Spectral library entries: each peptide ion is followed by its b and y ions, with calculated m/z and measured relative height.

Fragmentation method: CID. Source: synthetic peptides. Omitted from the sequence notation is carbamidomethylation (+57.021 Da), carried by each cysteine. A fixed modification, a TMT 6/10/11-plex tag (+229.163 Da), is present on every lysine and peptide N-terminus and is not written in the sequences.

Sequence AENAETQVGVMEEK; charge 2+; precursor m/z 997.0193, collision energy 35
301.207 40 b1
376.276 260 y1
430.250 160 b2
505.318 270 y2
544.293 250 b3
615.330 210 b4
634.361 190 y3
689.858 10 y10(2+)
744.373 509 b5
765.401 519 y4
845.420 230 b6
846.919 60 y13(2+)
864.470 140 y5
921.491 999 y6
973.479 539 b7
1020.560 400 y7
1072.547 539 b8
1129.569 240 b9
1148.618 150 y8
1228.637 320 b10
1249.666 470 y9
1359.678 150 b11
1378.708 180 y10
1449.746 130 y11
1488.720 160 b12
1563.789 130 y12
1617.763 160 b13
1692.831 60 y13

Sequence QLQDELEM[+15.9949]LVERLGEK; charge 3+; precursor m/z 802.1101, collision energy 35
376.276 10 y1
416.266 10 y5(2+)
562.340 10 y3
675.424 10 y4
714.398 30 b4
781.445 999 y11(2+)
843.441 10 b5
845.966 20 y12(2+)
1015.027 10 b15(2+)
1024.051 10 y15(2+)
1085.568 20 b7

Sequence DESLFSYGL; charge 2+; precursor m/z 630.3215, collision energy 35
189.123 80 y2
352.187 439 y3
439.219 599 y4
474.240 80 b2
561.272 40 b3
586.287 639 y5
674.356 400 b4
786.403 40 y7
821.424 999 b5
908.456 839 b6
1071.520 519 b7
1128.541 200 b8

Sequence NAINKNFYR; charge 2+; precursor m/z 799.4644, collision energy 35
338.182 100 y2
344.213 400 b1
415.250 420 b2
478.779 70 y5(2+)
485.251 90 y3
500.321 210 b5(2+)
528.334 300 b3
535.801 90 y6(2+)
557.343 150 b6(2+)
592.343 90 y7(2+)
599.294 290 y4
627.861 170 y8(2+)
630.877 460 b7(2+)
642.377 300 b4
712.409 999 b8(2+)
956.552 200 y5
999.635 200 b5
1070.594 749 y6
1113.678 150 b6
1183.678 430 y7
1254.716 340 y8
1260.746 190 b7
1423.810 659 b8

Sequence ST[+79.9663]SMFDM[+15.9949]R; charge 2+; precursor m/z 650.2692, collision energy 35
317.202 20 b1
322.154 559 y2
401.665 80 y6(2+)
437.181 30 y3
492.172 20 y7(2+)
498.216 210 b2
584.250 170 y4
585.248 100 b3
715.290 40 y5
716.289 70 b4
802.322 549 y6
863.357 90 b5
978.384 999 b6
983.336 10 y7
1125.420 50 b7

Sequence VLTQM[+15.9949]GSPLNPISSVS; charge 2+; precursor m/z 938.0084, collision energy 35
329.239 132 b1
379.182 57 y4
442.323 189 b2
543.370 113 b3
589.319 358 y6
671.429 113 b4
703.362 377 y7
818.464 735 b5
875.486 245 b6
913.499 999 y9
962.518 811 b7
1000.531 94 y10
1057.552 170 y11
1172.655 584 b9
1204.588 38 y12
1286.698 773 b10
1332.646 38 y13
1433.694 113 y14
1496.834 75 b12
1546.778 38 y15

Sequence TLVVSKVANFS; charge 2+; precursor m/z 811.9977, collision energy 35
331.218 200 b1
444.302 400 b2
540.816 200 y8(2+)
543.370 799 b3
593.402 500 b7(2+)
628.921 599 b8(2+)
642.439 200 b4
685.942 899 b9(2+)
729.471 200 b5
759.476 999 b10(2+)
894.525 100 y6
981.557 400 y7
1080.625 400 y8
1179.693 200 y9
1292.778 100 y10

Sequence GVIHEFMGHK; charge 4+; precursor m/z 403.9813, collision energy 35
234.470 10 y4(3+)
257.171 280 y2(2+)
285.682 150 y3(2+)
287.192 30 b1
318.705 539 b4(2+)
351.202 140 y4(2+)
372.194 859 y7(3+)
376.276 679 y1
383.226 470 b5(2+)
386.260 350 b2
413.216 190 b9(3+)
424.736 290 y5(2+)
442.911 70 y9(3+)
456.761 230 b6(2+)
489.257 999 y6(2+)
499.344 999 b3
513.335 90 y2
522.281 70 b7(2+)
550.792 659 b8(2+)
557.787 420 y7(2+)
570.356 90 y3
614.329 20 y8(2+)
636.403 40 b4
701.397 30 y4
765.446 10 b5
848.465 20 y5

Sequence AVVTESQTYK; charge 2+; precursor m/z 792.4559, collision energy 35
301.207 480 b1
376.276 619 y1
400.276 670 b2
428.242 25 y5(2+)
492.764 63 y6(2+)
499.344 582 b3
539.339 405 y2
543.287 25 y7(2+)
592.822 316 y8(2+)
600.392 316 b4
640.387 417 y3
642.356 51 y9(2+)
729.434 683 b5
768.445 443 y4
816.466 202 b6
855.477 809 y5
944.525 202 b7
984.520 392 y6
1045.573 253 b8
1085.568 999 y7
1184.636 734 y8
1208.636 177 b9
1283.704 405 y9

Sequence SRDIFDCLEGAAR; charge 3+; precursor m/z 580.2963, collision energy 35
175.119 10 y1
246.156 30 y2
294.669 100 b3(2+)
317.202 10 b1
351.211 10 b4(2+)
374.215 90 y4
424.745 20 b5(2+)
446.203 70 y8(2+)
473.303 10 b2
482.258 999 b6(2+)
503.257 110 y5
562.274 110 b7(2+)
588.330 20 b3
616.341 50 y6
618.816 30 b8(2+)
683.337 130 b9(2+)
701.414 20 b4
711.843 110 y12(2+)
747.366 170 b11(2+)
776.372 340 y7
782.885 170 b12(2+)
891.399 30 y8
963.510 10 b6
1038.467 10 y9
1151.551 30 y10

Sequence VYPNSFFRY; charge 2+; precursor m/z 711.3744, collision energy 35
329.239 529 b1
338.182 20 y2
465.727 20 y7(2+)
485.251 40 y3
492.302 569 b2
547.259 30 y8(2+)
589.355 10 b3
620.837 909 b8(2+)
632.319 50 y4
703.398 120 b4
719.351 60 y5
790.430 220 b5
833.394 50 y6
930.447 999 y7
937.498 350 b6
1084.567 190 b7
1093.510 869 y8

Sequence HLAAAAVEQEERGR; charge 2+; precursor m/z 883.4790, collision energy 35
367.229 511 b1
388.242 166 y3
432.269 71 b7(2+)
452.218 71 y7(2+)
480.313 511 b2
496.790 71 b8(2+)
517.284 285 y4
551.350 606 b3
560.819 24 b9(2+)
608.307 36 y11(2+)
622.387 559 b4
625.341 95 b10(2+)
643.826 36 y12(2+)
646.327 71 y5
693.424 500 b5
700.368 262 y13(2+)
764.462 999 b6
767.912 321 b12(2+)
774.385 392 y6
796.423 321 b13(2+)
863.530 547 b7
903.428 48 y7
992.573 928 b8
1002.496 166 y8
1073.533 238 y9
1120.631 143 b9
1144.571 119 y10
1215.608 143 y11
1249.674 488 b10
1286.645 202 y12
1378.716 285 b11
1399.729 119 y13
1534.818 71 b12
1591.839 178 b13

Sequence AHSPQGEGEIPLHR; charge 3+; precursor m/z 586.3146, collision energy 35
175.119 70 y1
261.661 60 y4(2+)
263.153 10 b3(2+)
301.207 50 b1
311.679 20 b4(2+)
312.178 80 y2
318.203 20 y5(2+)
375.708 250 b5(2+)
382.724 20 y6(2+)
404.219 140 b6(2+)
411.235 50 y7(2+)
425.262 40 y3
438.266 160 b2
468.740 509 b7(2+)
475.756 40 y8(2+)
497.251 170 b8(2+)
504.267 80 y9(2+)
522.315 999 y4
525.298 360 b3
561.773 839 b9(2+)
568.296 420 y10(2+)
616.823 450 y11(2+)
618.315 609 b10(2+)
622.351 10 b4
635.399 190 y5
660.339 110 y12(2+)
666.841 30 b11(2+)
723.383 60 b12(2+)
728.868 60 y13(2+)
750.410 70 b5
764.441 120 y6
791.912 150 b13(2+)
807.431 30 b6
821.463 300 y7
936.474 30 b7
950.505 40 y8
1007.527 160 y9
1122.538 10 b9
1135.585 10 y10
1235.622 20 b10

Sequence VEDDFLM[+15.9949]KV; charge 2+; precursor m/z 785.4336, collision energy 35
329.239 160 b1
441.770 40 y5(2+)
458.281 210 b2
475.344 150 y2
573.308 999 b3
622.380 90 y3
688.335 949 b4
726.894 579 b8(2+)
735.464 300 y4
835.404 120 b5
882.532 519 y5
948.488 180 b6
997.559 529 y6
1095.523 90 b7
1112.586 150 y7
1241.629 140 y8